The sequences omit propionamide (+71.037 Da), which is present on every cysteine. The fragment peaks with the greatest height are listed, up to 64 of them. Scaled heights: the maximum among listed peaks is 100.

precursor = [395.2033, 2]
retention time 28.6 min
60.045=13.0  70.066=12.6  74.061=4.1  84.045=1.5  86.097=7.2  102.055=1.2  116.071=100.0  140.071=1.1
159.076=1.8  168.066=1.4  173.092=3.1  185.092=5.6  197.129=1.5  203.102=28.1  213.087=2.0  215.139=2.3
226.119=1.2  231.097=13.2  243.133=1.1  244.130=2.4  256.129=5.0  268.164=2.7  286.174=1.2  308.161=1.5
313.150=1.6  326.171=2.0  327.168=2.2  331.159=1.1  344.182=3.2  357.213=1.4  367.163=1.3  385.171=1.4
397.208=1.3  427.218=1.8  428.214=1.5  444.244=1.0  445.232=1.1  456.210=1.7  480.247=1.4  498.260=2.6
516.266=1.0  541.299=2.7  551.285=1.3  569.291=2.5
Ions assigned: y1 at 116.071 | y2 at 203.102 | b2 at 231.097 | b3 at 344.182 | b4 at 445.232 | b5 at 516.266 | y2-H2O at 185.092 | y3-H2O at 256.129 | y4-H2O at 327.168 | y5-H2O at 428.214 | y6-H2O at 541.299 | b2-H2O at 213.087 | b3-H2O at 326.171 | b4-H2O at 427.218 | b5-H2O at 498.260 | b6-H2O at 569.291 | a1 at 74.061 | int(AS) at 159.076 | int(TA) at 173.092 | int(LT-H2O) at 197.129 | int(LT) at 215.139 | int(TAA-H2O) at 226.119 | int(EL) at 243.133 | int(TAA) at 244.130 | int(LTA-H2O) at 268.164 | int(LTA) at 286.174 | int(TAAS) at 331.159 | int(LTAA) at 357.213 | imm S at 60.045 | imm P at 70.066 | imm E-H2O at 84.045 | imm L/I at 86.097 | imm E at 102.055
Peptide matches:
1. TELTAASP	0.99
PTMs: none; Elemental formula: C33H56N8O14; Monoisotopic mass: 788.3916 Da; Error: +0.6 ppm; Bond coverage: 6 of 7; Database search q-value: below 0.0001; Source protein: Dihydropteridine reductase (QDPR, Q3T0Z7); Location: 235-242; Taxon: Bos taurus; Measured neutral mass: 788.392 Da; Order not shown by the fragments: T1-E2

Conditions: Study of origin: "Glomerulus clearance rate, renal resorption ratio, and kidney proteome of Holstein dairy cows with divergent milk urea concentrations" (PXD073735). The sample is from Bos taurus. The sample: strain: German Holstein; material: kidney cortex and medulla; medium: total mixed ration, 15% crude protein. Protease used: trypsin. The measurements were made on Q Exactive HF.